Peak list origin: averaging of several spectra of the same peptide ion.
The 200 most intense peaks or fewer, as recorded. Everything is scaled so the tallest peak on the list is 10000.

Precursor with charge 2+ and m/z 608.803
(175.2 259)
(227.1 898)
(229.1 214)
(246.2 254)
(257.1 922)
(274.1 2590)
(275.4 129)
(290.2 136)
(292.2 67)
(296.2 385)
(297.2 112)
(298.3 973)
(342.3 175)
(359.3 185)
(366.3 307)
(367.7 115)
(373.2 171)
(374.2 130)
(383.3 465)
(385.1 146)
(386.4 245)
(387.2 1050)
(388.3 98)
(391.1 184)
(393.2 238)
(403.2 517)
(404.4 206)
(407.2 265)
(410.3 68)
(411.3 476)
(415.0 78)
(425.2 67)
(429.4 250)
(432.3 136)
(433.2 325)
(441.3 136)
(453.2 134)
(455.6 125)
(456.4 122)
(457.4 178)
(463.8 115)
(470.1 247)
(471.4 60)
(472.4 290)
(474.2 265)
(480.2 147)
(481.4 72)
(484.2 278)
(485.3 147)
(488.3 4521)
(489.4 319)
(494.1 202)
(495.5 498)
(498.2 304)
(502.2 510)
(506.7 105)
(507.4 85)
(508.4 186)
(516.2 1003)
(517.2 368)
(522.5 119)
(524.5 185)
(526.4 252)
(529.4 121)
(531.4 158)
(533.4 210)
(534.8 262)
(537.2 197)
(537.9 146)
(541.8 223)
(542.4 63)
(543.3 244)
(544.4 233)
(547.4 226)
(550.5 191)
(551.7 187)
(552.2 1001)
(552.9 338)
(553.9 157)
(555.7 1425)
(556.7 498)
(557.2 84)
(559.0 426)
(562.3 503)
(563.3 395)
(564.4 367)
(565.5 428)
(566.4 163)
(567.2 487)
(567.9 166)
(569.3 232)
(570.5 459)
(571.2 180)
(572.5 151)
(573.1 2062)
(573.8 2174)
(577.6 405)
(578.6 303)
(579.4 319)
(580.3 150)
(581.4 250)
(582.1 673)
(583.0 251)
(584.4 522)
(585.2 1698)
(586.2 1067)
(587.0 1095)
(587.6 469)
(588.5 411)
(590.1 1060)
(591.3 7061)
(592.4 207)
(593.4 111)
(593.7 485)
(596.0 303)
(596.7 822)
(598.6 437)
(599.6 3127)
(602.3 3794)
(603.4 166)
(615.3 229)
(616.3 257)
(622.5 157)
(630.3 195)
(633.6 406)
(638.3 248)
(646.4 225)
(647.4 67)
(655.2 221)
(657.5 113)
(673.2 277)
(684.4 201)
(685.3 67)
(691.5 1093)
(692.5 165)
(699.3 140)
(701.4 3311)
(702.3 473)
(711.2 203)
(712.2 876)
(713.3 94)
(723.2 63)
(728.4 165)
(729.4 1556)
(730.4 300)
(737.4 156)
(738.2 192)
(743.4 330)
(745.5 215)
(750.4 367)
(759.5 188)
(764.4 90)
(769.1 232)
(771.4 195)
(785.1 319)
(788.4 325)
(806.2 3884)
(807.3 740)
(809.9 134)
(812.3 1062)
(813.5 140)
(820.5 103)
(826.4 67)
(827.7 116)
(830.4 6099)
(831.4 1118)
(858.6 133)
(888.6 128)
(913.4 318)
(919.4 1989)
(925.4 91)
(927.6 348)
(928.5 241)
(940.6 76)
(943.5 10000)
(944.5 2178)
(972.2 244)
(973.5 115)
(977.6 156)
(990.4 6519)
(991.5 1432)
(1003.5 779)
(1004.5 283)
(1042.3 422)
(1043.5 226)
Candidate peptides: {"LC(cam)IEVNPTDR": "99%"}
Chemical formula: C50H85N15O18S; Monoisotopic mass: 1215.5918 Da; Share of listed intensity explained: 40%; Taxon: Schizosaccharomyces pombe
Marked peaks:
  943.5 y8
  830.4 y7
  488.3 y4
  602.3 y5
  701.4 y6
  599.6 precursor-H2O++
  274.1 b2
  944.5 y8 13C
  585.2 y5-NH3
  729.4 b6
  831.4 y7 13C
  387.2 b3
  516.2 b4
  552.2 y9++
  257.1 b2-NH3
  702.3 y6 13C
  517.2 b4 13C
  489.4 y4 13C
  498.2 b4-H2O
  730.4 b6 13C
  175.2 y1
  246.2 a2
  615.3 b5
  603.4 y5 13C
  388.3 b3 13C

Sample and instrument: The sample was prepared from Schizosaccharomyces pombe. These are CID spectra. Expect fragment mass errors of up to 0.5 m/z.